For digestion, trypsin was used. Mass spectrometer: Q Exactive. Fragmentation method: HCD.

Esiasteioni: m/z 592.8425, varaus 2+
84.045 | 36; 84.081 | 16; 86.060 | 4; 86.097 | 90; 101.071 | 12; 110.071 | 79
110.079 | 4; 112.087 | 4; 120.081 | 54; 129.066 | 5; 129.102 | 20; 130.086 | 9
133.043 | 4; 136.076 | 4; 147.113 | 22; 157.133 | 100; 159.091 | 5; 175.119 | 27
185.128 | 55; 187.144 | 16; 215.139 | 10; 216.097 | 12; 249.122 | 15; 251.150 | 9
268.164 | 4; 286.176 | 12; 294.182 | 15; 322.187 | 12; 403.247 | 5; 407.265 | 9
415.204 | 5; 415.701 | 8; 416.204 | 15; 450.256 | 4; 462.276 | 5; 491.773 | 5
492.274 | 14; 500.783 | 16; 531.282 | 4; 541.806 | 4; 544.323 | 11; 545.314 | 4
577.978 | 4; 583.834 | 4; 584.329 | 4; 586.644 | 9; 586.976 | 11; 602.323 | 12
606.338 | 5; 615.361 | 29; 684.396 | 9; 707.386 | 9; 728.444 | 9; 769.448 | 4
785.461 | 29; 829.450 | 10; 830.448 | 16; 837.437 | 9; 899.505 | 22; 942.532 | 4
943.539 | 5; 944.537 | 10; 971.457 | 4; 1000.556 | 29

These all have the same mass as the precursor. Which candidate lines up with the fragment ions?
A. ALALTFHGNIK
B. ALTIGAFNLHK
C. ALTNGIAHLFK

Option C: ALTNGIAHLFK.

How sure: 99%
Ions assigned:
mz,ion
84.08,Imm-K-NH3
86.10,Imm-L/I
110.07,Imm-H
120.08,Imm-F
129.10,y1-H2O
130.09,y1-NH3
147.11,y1
157.13,a2
185.13,b2
187.14,LT-CO internal
215.14,LT internal
216.10,TN internal
251.15,HL internal
268.16,b3-H2O
286.18,b3
294.18,y2
322.19,IAH internal
407.27,y3
450.26,y8(2+)
491.77,y9-H2O(2+)
500.78,y9(2+)
544.32,y4
583.83,precursor-H2O(2+)
584.33,precursor-NH3(2+)
615.36,y5
728.44,y6
785.46,y7
899.51,y8
1000.56,y9